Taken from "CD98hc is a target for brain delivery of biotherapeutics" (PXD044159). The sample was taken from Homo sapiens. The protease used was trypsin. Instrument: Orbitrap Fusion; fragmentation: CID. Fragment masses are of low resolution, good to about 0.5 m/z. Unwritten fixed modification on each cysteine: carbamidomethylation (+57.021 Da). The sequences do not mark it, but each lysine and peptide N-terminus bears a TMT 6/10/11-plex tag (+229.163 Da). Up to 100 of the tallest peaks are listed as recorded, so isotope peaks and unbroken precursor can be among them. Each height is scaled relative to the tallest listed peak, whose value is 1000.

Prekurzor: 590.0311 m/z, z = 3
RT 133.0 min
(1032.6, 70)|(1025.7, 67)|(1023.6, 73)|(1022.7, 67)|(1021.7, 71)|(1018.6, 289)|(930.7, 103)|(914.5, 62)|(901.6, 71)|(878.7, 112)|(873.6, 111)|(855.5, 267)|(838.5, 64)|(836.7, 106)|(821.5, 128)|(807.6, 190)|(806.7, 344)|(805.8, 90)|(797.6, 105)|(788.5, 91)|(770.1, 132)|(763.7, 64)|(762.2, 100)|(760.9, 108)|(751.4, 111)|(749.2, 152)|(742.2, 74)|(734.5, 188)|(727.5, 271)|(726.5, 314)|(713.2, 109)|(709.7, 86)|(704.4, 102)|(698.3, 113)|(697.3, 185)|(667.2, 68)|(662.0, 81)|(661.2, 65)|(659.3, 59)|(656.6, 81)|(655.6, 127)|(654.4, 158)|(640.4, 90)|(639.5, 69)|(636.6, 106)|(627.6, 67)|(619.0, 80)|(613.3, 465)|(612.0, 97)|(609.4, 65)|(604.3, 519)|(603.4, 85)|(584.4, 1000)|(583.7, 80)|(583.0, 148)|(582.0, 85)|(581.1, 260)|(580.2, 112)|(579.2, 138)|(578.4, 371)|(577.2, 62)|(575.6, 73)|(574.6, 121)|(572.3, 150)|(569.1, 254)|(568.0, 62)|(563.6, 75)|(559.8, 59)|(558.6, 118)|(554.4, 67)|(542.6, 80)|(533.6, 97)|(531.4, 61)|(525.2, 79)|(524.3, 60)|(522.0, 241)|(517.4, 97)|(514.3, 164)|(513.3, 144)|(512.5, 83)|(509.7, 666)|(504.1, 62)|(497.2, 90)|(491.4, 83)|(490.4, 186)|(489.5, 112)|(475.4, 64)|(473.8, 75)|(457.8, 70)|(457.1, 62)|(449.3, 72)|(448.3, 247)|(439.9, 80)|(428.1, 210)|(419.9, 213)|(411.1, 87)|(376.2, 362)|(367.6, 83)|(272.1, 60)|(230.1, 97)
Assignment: NLGVIFGPSLIRPR, confident
PTMs: only the fixed ones | Precursor mass error: -0.4 ppm | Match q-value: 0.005 | Precursor neutral mass: 1767.071 Da
Ions assigned: 272.1 (y2), 419.9 (y7^2), 448.3 (y8^2), 457.1 (b2), 514.3 (b3), 522.0 (y9^2), 524.3 (y4-NH3), 578.4 (y10^2), 613.3 (b4), 654.4 (y5), 662.0 (b11-H2O^2), 713.2 (y13^2), 726.5 (b5), 788.5 (b13-H2O^2), 797.6 (b13^2), 838.5 (y7), 855.5 (b6-H2O)